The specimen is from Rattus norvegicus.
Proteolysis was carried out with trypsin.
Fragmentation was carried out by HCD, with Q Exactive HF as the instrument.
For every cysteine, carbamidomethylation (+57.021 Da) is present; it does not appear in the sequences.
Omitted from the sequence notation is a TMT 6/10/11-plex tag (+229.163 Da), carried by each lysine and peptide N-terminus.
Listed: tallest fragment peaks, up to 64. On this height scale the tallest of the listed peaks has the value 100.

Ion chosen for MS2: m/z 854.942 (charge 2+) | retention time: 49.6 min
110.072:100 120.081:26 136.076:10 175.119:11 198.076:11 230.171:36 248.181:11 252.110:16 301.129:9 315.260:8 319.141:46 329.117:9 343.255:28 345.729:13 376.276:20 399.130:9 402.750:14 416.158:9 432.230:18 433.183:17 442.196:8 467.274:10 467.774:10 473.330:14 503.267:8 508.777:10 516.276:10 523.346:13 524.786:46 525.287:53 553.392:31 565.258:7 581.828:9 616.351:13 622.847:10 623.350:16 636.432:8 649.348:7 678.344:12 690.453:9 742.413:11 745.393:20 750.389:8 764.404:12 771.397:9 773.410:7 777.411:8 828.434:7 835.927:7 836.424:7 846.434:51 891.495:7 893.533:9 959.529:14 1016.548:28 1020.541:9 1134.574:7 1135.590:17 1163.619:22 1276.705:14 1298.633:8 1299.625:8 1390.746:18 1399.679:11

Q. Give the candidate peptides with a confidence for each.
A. SDALETLGFLNHY (prob. 0.99)

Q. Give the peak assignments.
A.
| m/z | ion |
|---|---|
| 319.141 | y2 +HY |
| 433.183 | y3 +N |
| 432.230 | b2 +SD |
| 503.267 | b3 +A |
| 616.351 | b4 +L |
| 745.393 | b5 +E |
| 846.434 | b6 +T |
| 959.529 | b7 +L |
| 1016.548 | b8 +G |
| 1163.619 | b9 +F |
| 1276.705 | b10 +L |
| 1390.746 | b11 +N |
| 764.404 | b12++ +H |
| 301.129 | y2-H2O |
| 416.158 | y3-NH3 |
| 828.434 | b6-H2O |
| 252.110 | internal-NH |
| 110.072 | imm H |
| 120.081 | imm F |
| 136.076 | imm Y |
| 230.171 | whole tag |

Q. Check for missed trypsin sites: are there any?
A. No site was missed.

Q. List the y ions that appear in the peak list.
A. y2 and y3.

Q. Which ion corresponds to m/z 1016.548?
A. mz=1016.548; ion=b8; description=the first 8 residues (SDALETLG), charge 1+

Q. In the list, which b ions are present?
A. b2, b3, b4, b5, b6, b7, b8, b9, b10, b11 and b12.